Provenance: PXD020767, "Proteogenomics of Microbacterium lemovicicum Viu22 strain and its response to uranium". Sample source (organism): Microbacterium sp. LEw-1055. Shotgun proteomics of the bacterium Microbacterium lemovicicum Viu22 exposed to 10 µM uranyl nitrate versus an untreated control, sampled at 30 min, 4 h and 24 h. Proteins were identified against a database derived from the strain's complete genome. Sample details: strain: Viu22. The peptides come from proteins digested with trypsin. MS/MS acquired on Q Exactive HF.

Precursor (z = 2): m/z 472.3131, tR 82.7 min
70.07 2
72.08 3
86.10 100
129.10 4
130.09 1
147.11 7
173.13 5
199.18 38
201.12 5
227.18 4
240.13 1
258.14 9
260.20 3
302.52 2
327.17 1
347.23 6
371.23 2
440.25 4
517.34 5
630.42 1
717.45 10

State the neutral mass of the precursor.
942.612 Da, calculated as (m/z − 1.00728) × 2.

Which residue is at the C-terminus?
The residue is lysine (K).

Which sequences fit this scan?
LISLGLSLK
Confidence: 99%

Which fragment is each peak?
imm L/I at 86.10, y1-H2O at 129.10, y1-NH3 at 130.09, y1 at 147.11, int. IS-CO at 173.13, a2 at 199.18, int. IS at 201.12, b2 at 227.18, int. SLG-H2O at 240.13, int. SLG at 258.14, y2 at 260.20, y3 at 347.23, int. ISLG at 371.23, y5 at 517.34, y6 at 630.42, y7 at 717.45

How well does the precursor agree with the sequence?
Using the theoretical m/z of 472.3130, one obtains an error of +0.3 ppm.